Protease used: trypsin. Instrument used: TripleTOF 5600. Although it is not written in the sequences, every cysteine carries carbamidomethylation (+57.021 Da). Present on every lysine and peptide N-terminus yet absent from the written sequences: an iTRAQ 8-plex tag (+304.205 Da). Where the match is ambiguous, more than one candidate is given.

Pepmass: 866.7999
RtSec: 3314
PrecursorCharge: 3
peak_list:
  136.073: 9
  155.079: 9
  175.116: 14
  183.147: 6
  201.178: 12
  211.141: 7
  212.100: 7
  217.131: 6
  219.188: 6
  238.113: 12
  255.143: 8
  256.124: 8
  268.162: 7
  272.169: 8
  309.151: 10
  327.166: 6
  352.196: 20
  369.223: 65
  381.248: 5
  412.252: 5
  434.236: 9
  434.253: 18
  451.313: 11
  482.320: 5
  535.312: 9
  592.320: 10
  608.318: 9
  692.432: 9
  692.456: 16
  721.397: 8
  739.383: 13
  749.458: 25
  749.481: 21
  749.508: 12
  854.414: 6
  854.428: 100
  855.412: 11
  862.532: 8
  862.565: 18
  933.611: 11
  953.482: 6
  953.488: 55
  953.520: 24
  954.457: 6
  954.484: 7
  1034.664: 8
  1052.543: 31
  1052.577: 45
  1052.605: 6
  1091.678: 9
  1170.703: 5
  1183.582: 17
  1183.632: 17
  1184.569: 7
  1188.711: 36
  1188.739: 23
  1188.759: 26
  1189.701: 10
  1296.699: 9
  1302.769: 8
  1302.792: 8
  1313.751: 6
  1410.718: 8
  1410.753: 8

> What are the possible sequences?
ETGFDVVMINPGTALGPLIPPR (prob. 99%)

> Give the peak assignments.
internal PG (155.079); y1 (175.116); internal PL-CO (183.147); internal PL (211.141); internal NP (212.100); y2-NH3 (255.143); y2 (272.169); internal PGTA (327.166); y3-NH3 (352.196); y3 (369.223); internal LGPL (381.248); b1 (434.253); b2 (535.312); b3 (592.320); y6 (692.456); b4 (739.383); y7 (749.458); b5 (854.414); y8 (862.565); b6 (953.488); b6 isotope (954.484); b7 (1052.543); y11 (1091.678); y12-H2O (1170.703); b8 (1183.582); y12 (1188.711); b9 (1296.699); y13 (1302.769); b10 (1410.718)